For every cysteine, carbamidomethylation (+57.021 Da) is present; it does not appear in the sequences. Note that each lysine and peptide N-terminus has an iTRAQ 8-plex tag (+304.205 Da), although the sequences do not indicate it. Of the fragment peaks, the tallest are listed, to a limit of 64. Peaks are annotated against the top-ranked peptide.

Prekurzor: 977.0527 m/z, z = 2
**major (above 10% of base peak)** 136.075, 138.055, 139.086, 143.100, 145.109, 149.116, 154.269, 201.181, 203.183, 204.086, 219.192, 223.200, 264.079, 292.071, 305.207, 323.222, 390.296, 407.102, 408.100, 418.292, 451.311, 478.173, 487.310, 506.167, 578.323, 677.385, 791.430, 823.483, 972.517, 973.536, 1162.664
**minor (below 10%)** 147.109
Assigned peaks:
* 305.207 = whole tag
* 390.296 = a1
* 418.292 = b1
* 451.311 = y1
* 578.323 = b2
* 677.385 = b3
* 791.430 = b4
* 823.483 = y4
* 1162.664 = y7
Shortlist:
* ICVNPELSWVK 99%
Mods: only the fixed ones | Calculated mass: 1952.1015 Da | Bond coverage: 6 of 10 | Protein: C-C motif chemokine (CCL36.1, A0A345D708) | Position in protein: 72-82 | Organism: Ctenopharyngodon idella

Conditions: Proteins were digested with trypsin. MS used: Q Exactive.